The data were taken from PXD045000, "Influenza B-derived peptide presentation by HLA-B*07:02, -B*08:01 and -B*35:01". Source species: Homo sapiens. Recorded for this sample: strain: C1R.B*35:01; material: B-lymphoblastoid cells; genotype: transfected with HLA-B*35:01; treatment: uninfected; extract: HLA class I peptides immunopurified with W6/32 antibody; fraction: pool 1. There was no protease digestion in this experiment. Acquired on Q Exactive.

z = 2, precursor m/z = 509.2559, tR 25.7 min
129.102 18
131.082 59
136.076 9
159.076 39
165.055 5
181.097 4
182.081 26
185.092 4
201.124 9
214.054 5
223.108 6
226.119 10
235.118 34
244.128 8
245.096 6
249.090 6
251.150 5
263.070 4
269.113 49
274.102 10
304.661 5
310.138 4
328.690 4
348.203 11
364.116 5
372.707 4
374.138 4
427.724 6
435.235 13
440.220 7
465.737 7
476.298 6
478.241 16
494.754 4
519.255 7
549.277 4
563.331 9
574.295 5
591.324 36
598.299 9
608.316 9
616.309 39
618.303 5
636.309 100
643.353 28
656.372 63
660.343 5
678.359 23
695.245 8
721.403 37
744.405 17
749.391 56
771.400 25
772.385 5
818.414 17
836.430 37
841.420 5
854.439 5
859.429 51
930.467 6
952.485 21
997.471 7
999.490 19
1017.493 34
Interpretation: SADKPHLSY
Estimated probability: 99%
Also possible: -
Modified residues: none | Mass error: +4.5 ppm | Bonds covered: 8 of 8 | From protein: Coronin-2A (CORO2A, Q92828) | Protein positions: 301-309 | Precursor neutral mass: 1016.497 Da | Order not fixed by the main ion series: none
Peak labels:
mz,ion
182.081,y1
269.113,y2
519.255,y4
616.309,y5
744.405,y6
372.707,y6++
859.429,y7
930.467,y8
465.737,y8++
159.076,b2
274.102,b3
636.309,b6
749.391,b7
836.430,b8
598.299,y5-H2O
841.420,y7-H2O
618.303,b6-H2O
818.414,b8-H2O
131.082,a2
608.316,a6
721.403,a7
1017.493,parent
201.124,int(LS)
235.118,int(PH)
244.128,int(DK)
251.150,int(HL)
348.203,int(PHL)
435.235,int(PHLS)
476.298,int(KPHL)
478.241,int(DKPH)
136.076,imm Y